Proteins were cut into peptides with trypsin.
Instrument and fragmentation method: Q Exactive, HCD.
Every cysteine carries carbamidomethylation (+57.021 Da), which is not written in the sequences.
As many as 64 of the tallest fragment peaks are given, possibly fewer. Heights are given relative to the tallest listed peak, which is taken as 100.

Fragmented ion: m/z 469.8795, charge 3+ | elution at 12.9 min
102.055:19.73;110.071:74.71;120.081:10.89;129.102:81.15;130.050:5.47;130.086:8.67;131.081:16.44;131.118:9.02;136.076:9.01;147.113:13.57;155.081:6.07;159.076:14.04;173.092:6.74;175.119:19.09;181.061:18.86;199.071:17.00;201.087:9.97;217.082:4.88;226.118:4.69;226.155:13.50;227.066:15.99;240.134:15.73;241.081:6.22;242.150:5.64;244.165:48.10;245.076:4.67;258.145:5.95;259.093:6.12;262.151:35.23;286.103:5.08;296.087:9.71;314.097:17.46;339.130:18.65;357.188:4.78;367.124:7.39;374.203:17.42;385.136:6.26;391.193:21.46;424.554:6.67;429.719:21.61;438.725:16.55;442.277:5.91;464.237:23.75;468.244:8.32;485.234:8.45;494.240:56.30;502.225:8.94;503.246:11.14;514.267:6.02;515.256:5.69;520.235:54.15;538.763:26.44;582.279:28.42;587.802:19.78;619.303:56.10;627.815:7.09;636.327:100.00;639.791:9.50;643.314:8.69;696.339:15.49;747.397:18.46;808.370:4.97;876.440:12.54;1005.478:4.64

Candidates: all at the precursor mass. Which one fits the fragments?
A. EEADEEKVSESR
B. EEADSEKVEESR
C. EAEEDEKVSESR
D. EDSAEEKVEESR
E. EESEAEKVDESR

Best fit: D

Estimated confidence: secure, 99%
Identified fragments:
102.055	a_1
131.081	internal SA-28
159.076	internal SA
173.092	internal AE-28
175.119	y_1
201.087	internal AE
217.082	a_2
227.066	b_2-18
240.134	internal EK-18
241.081	internal EE-18
245.076	b_2
258.145	internal EK
259.093	internal EE
262.151	y_2
314.097	b_3-18
374.203	y_6^2
385.136	b_4-18
391.193	y_3
429.719	y_7-18^2
438.725	y_7^2
494.240	y_8-18^2
502.225	y_4-18
503.246	y_8^2
520.235	y_4
538.763	y_9^2
582.279	y_10^2
619.303	y_5
639.791	y_11^2
747.397	y_6
876.440	y_7
1005.478	y_8